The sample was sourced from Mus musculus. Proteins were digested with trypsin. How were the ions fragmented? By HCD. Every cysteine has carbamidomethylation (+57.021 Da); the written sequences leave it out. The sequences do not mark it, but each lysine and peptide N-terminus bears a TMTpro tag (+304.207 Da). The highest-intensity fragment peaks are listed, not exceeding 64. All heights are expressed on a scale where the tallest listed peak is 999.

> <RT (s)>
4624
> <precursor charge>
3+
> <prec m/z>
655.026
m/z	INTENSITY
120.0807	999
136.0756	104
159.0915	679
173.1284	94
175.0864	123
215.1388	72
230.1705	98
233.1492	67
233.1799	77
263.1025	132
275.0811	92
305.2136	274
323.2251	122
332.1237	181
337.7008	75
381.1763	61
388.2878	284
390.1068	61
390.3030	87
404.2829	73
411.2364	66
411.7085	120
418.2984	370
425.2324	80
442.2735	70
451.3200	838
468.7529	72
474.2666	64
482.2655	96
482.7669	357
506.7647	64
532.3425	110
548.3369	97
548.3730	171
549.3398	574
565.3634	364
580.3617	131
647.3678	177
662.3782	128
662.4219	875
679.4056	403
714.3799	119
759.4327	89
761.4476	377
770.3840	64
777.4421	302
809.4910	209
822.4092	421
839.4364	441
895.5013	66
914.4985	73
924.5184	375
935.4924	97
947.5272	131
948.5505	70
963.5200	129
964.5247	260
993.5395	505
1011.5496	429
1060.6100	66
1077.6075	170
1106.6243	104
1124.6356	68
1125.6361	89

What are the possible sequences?
LMLFDSICNNK - 0.99

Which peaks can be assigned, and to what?
120.0807 → F immonium
263.1025 → int FD
275.0811 → int CN
305.2136 → whole tag
390.3030 → a1
411.7085 → y4-NH3++
418.2984 → b1
451.3200 → y1
548.3369 → y2-NH3
549.3398 → b2
565.3634 → y2
662.3782 → y3-NH3
662.4219 → b3
679.4056 → y3
809.4910 → b4
822.4092 → y4-NH3
839.4364 → y4
924.5184 → b5
935.4924 → y5-NH3
993.5395 → b6-H2O
1011.5496 → b6
1106.6243 → b7-H2O
1124.6356 → b7
1125.6361 → b7 iso1

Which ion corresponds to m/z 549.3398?
Assignment for m/z 549.3398: b2, i.e. the first 2 residues (LM), charge 1+.

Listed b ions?
b1, b2, b3, b4, b5, b6 and b7.

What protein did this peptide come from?
Guanine nucleotide-binding protein G(o) subunit alpha (Gnao1, P18872), residues 248 to 258.